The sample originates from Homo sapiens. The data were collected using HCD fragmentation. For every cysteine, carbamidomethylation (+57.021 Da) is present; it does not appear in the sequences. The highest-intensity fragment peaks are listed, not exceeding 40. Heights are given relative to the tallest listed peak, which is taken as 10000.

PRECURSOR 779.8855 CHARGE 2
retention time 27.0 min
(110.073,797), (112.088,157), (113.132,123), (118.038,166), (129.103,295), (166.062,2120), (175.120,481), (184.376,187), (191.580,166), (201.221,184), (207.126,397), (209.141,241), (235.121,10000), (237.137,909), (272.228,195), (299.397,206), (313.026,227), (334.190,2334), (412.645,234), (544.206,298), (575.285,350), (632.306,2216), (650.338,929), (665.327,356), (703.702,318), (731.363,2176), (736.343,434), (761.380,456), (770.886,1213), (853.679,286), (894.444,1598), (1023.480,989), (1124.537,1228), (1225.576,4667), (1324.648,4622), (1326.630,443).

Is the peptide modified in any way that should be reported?
No, nothing to report.

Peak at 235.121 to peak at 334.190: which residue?
The residue mass of valine (V) is 99.068, which matches the gap of 99.069.

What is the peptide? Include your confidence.
PHVTTEYVGPSSER - 0.99

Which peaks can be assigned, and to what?
235.121 b2, 1225.576 y11, 1324.648 y12, 334.190 b3, 632.306 y6, 731.363 y7, 894.444 y8, 1124.537 y10, 770.886 prec-H2O^2, 1023.480 y9, 237.137 internal-HV, 110.073 imm H, 175.120 y1, 207.126 a2, 665.327 b6, 575.285 y5, 209.141 internal-HV-CO, 112.088 imm R-NH3

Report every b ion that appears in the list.
b2, b3 and b6.

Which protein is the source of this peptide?
Thrombospondin-2 (THBS2, P35442), residues 248 to 261.